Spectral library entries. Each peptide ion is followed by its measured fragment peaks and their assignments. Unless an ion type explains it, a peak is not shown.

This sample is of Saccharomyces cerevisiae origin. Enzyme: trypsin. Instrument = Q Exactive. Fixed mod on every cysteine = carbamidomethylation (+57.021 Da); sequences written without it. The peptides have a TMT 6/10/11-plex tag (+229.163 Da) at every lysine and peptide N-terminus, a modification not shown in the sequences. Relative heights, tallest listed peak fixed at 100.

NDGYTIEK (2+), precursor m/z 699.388
136.076	5 "imm Y"
230.171	100 "cleaved tag"
344.214	14 "b1"
376.277	28 "y1"
459.241	27 "b2"
505.319	10 "y2"
516.264	7 "b3"
651.331	7 "a4"
679.327	5 "b4"
780.373	7 "b5"
Estimated confidence: 0.99